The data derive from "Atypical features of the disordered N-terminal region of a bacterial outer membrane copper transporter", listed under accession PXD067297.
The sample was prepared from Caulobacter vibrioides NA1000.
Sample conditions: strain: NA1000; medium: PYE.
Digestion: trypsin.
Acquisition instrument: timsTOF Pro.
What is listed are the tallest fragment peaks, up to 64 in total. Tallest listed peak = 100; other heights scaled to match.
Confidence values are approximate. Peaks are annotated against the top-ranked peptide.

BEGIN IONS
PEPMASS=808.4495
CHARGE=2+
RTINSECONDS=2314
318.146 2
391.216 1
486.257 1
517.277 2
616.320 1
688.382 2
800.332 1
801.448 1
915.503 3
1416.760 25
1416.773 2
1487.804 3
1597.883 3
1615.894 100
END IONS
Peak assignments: 318.146 is int(PGY), 517.277 is b5, 688.382 is y6, 915.503 is y8, 1416.760 is y13, 1487.804 is y14, 1615.894 is p
Top candidate: KAPGYAILNLNAGWK
Confidence: fairly high
Could also be: n/a
Mods: none
Monoisotopic mass: 1614.8882 Da
Precursor error: -2.3 ppm
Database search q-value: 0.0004
Source protein: TonB dependent receptor (CCNA_03615, A0A0H3CDK2)
Taxon: Caulobacter vibrioides
Neutral mass: 1614.884 Da
Residues whose order the peaks leave open: P3-Y5, A6-I7, L8-N9, L10-K15